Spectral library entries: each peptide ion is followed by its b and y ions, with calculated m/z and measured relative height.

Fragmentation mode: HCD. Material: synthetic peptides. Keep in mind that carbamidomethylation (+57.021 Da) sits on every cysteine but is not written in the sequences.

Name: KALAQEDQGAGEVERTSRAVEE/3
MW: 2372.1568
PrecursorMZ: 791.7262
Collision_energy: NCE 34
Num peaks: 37
148.0604 5 y1
200.1394 23 b2
277.1030 4 y2
313.2234 26 b3
376.1714 1 y3
384.2605 25 b4
447.2086 1 y4
471.2380 1 b9++
474.2489 13 y8++
512.3191 6 b5
538.7702 2 y9++
588.3044 16 y10++
599.7886 1 b12++
603.3097 2 y5
641.3617 4 b6
652.8257 3 y11++
681.3364 11 y12++
690.3417 5 y6
716.8550 7 y13++
745.3657 34 y14++
756.3887 8 b7
791.3893 12 y7
791.8947 6 b15++
809.3950 100 y15++
866.9084 44 y16++
884.4472 2 b8
931.4297 51 y17++
941.4687 2 b9
947.4905 3 y8
995.4590 45 y18++
1012.5058 1 b10
1030.9777 78 y19++
1069.5272 1 b11
1087.5197 49 y20++
1123.0382 47 y21++
1175.6014 1 y10
1198.5698 2 b12

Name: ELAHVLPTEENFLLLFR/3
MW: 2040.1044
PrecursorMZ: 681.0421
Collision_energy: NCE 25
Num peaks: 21
175.1190 16 y1
322.1874 37 y2
435.2714 66 y3
461.7791 6 y7++
548.3555 100 y4
550.2984 9 b5
560.2877 17 b10++
617.3091 43 b11++
661.4396 92 y5
663.3824 67 b6
689.8719 20 y11++
690.8433 73 b12++
747.3854 24 b13++
808.5080 28 y6
861.4828 11 b8
899.9962 18 y15++
922.5509 27 y7
990.5255 25 b9
1051.5935 14 y8
1119.5681 22 b10
1233.6110 20 b11

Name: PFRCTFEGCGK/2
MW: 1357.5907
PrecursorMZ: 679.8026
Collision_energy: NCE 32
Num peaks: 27
147.1128 36 y1
204.1343 100 y2
245.1284 7 b2
331.6576 2 b5++
364.1649 41 y3
401.2296 19 b3
405.1918 6 b6++
421.1864 89 y4
469.7131 16 b7++
498.2238 13 b8++
550.2290 25 y5
557.7421 10 y9++
561.2602 11 b4
578.2391 4 b9++
606.7499 6 b10++
631.2762 21 y10++
662.3079 23 b5
697.2974 16 y6
798.3451 5 y7
809.3763 31 b6
938.4189 85 b7
958.3757 15 y8
995.4404 55 b8
1114.4768 9 y9
1155.4711 27 b9
1212.4924 31 b10
1261.5453 9 y10

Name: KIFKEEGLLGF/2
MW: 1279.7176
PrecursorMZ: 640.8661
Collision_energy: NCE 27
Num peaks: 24
166.0863 48 y1
223.1077 78 y2
242.1863 15 b2
336.1918 33 y3
388.2211 1 b6++
389.2547 19 b3
416.7318 2 b7++
449.2758 1 y4
473.2738 24 b8++
506.2973 2 y5
517.3497 12 b4
529.8159 50 b9++
558.3266 22 b10++
635.3399 4 y6
646.3923 9 b5
764.3825 3 y7
775.4349 12 b6
832.4564 11 b7
892.4775 13 y8
945.5404 100 b8
1039.5459 51 y9
1058.6245 60 b9
1115.6459 18 b10
1152.6299 22 y10

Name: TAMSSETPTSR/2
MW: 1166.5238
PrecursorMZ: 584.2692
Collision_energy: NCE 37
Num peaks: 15
173.0921 55 b2
175.1190 9 y1
262.1510 3 y2
281.1532 1 y5++
304.1326 4 b3
363.1987 2 y3
391.1646 2 b4
460.2514 41 y4
498.2267 1 y9++
561.2991 44 y5
690.3417 22 y6
777.3737 51 y7
864.4058 100 y8
995.4462 46 y9
1066.4834 4 y10

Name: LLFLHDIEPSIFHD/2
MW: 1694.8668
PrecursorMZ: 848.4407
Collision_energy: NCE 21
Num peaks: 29
227.1754 14 b2
271.1037 71 y2
374.2438 47 b3
418.1721 47 y3
487.3279 17 b4
531.2562 6 y4
583.3162 2 b10++
605.2804 48 y10++
618.2882 3 y5
624.3868 43 b5
639.8583 2 b11++
661.8224 38 y11++
713.3925 4 b12++
715.3409 95 y6
735.3566 80 y12++
739.4138 30 b6
781.9219 100 b13++
791.8986 10 y13++
844.3835 31 y7
852.4978 35 b7
957.4677 21 y8
981.5404 71 b8
1072.4945 44 y9
1165.6252 4 b10
1209.5535 44 y10
1278.7092 17 b11
1322.6376 7 y11
1425.7777 36 b12
1469.7059 3 y12